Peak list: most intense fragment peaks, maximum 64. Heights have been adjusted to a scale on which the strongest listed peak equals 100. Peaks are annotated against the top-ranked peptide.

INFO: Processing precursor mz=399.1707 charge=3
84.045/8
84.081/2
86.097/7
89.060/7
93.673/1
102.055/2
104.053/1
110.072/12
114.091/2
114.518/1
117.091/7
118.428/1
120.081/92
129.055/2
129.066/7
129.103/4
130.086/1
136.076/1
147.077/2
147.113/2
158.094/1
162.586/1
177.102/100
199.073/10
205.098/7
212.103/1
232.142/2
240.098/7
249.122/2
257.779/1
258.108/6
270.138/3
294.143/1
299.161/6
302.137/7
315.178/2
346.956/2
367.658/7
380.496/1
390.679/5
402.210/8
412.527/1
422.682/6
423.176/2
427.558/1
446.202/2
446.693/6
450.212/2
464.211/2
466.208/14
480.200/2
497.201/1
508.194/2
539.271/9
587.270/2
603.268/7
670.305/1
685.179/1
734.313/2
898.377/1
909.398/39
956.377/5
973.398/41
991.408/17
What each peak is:
| m/z | ion |
|---|---|
| 232.14 | y2 +GR |
| 466.21 | y4 +SM[+15.9949] |
| 603.27 | y5 +H |
| 302.14 | y5²⁺ |
| 734.31 | y6 +M |
| 367.66 | y6²⁺ |
| 991.41 | y8 +EQ |
| 205.10 | b2 +GF |
| 158.09 | y1-NH3 |
| 315.18 | y3-CH4SO |
| 402.21 | y4-CH4SO |
| 539.27 | y5-CH4SO |
| 270.14 | y5-CH4SO²⁺ |
| 422.68 | y7-H2O²⁺ |
| 423.18 | y7-NH3²⁺ |
| 973.40 | y8-H2O |
| 177.10 | a2 |
| 240.10 | int EQ-H2O |
| 258.11 | int EQ |
| 84.05 | immonium E-H2O |
| 102.06 | immonium E |
| 104.05 | immonium M |
| 110.07 | immonium H |
| 120.08 | immonium F |
Leading candidate: GFEQMHSM[+15.9949]GR, strong
PTMs: oxidation on M8; Elemental formula: C48H74N16O16S2; Calculated mass: 1194.4910 Da; Precursor mass error: -0.6 ppm; Share of listed intensity explained: 71%; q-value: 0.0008; Neutral mass: 1194.490 Da; Stretches of unproven order: G1-F2, E3-Q4, S7-M8, G9-R10

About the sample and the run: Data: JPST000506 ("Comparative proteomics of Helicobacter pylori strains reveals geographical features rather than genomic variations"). Recorded for this sample: organism: Helicobacter pylori. The protease used was trypsin.